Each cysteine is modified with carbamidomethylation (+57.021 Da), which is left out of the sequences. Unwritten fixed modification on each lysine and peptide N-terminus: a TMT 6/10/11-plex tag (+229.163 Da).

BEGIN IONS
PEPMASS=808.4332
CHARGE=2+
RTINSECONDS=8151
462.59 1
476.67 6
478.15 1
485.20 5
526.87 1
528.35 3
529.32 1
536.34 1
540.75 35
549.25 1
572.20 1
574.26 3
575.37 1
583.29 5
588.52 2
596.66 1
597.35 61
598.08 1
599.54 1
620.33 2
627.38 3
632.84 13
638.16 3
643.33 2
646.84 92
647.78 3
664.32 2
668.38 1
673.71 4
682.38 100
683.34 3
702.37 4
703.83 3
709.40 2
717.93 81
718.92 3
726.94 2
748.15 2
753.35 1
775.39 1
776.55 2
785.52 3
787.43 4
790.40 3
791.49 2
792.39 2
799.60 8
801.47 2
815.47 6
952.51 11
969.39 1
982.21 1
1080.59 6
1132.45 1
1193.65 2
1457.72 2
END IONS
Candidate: TNEQIHQLVAAY (99%)
Theoretical neutral mass: 1614.8569 Da | Matched intensity: 81% | Bond coverage: 10 of 11 | Precursor neutral mass: 1614.852 Da | Termini: one end was not made by the enzyme
Labelled peaks:
536.34 → y5
540.75 → b7^2
574.26 → b3
575.37 → b3 iso1
597.35 → b8^2
643.33 → y11^2
646.84 → b9^2
682.38 → b10^2
702.37 → b4
717.93 → b11^2
787.43 → a5
799.60 → p-18^2
815.47 → b5
952.51 → b6
1080.59 → b7
1193.65 → b8

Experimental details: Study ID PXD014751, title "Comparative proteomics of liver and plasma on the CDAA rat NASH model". This sample is of Rattus norvegicus origin. Digestion protease: trypsin. The spectra come from Orbitrap Fusion Lumos, and fragmentation was by CID. Low-resolution MS/MS; allow 0.5 m/z on fragment masses.